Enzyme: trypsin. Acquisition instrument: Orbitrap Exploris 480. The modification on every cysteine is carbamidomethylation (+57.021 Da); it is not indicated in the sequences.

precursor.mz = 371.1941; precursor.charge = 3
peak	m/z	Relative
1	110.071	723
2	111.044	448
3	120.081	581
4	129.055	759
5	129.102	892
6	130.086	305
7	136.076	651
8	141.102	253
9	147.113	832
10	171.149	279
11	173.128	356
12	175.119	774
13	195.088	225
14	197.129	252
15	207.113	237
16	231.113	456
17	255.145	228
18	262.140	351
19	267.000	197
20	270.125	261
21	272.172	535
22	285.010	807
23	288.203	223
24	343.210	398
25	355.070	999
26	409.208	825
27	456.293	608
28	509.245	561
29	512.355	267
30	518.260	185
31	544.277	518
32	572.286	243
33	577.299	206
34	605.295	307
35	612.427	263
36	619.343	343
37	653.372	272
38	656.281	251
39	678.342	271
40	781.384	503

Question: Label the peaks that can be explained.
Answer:
175.119: y1
272.172: y2
343.210: y3
456.293: y4
195.088: b2
509.245: b6
656.281: b7
255.145: y2-NH3
653.372: y7-CH4SO
110.071: immonium H

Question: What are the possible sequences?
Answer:
#1 GHSLGGM[+15.9949]LAPR, probability 99%

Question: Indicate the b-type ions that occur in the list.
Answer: b2, b6 and b7.

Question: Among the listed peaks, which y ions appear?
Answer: y1, y2, y3 and y4.